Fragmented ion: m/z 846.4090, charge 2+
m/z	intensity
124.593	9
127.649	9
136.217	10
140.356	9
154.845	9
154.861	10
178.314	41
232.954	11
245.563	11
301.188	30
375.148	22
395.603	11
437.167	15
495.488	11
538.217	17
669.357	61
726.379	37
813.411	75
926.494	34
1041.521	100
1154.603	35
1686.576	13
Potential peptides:
#1 TSGEYIDISGPPSSPGK [99%]
PTMs: none; Observed mass: 1690.803 Da; Stretches of unproven order: T1-E4, P11-S14, P15-K17
Labelled peaks: 301.19 -> y3, 375.15 -> b4, 437.17 -> internal SGEY, 538.22 -> b5, 669.36 -> y7, 726.38 -> y8, 813.41 -> y9, 926.49 -> y10, 1041.52 -> y11, 1154.60 -> y12

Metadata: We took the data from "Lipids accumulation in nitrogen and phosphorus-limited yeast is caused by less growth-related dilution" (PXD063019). Organisms in this study: Yarrowia lipolytica and Rhodotorula toruloides. Experimental condition: strain: IFO0880; material: cells; method: label-free data-dependent acquisition, Orbitrap Fusion Lumos. The protease used was trypsin. Peptide fragmentation: HCD.